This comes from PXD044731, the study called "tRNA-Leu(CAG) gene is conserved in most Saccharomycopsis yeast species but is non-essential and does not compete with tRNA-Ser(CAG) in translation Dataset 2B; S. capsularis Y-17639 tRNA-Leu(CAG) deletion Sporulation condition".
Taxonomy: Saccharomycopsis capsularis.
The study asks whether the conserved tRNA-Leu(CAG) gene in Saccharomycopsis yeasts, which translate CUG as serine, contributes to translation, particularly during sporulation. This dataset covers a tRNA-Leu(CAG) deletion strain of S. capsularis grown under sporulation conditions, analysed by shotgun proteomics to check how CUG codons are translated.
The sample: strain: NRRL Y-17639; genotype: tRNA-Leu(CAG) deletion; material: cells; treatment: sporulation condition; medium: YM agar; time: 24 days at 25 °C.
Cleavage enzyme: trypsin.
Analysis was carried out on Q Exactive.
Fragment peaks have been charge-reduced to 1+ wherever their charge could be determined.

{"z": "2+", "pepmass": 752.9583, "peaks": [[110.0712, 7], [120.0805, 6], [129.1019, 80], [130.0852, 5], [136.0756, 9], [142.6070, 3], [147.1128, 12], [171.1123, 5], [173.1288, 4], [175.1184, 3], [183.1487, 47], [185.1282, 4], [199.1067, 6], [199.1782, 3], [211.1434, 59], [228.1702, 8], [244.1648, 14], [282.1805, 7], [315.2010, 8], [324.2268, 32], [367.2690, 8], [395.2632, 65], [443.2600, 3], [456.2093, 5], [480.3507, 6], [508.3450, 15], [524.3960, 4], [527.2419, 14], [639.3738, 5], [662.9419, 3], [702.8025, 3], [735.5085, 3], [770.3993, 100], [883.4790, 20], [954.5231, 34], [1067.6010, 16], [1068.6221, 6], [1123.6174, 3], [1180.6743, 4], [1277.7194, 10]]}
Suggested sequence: no confident match
Neutral mass: 1503.902 Da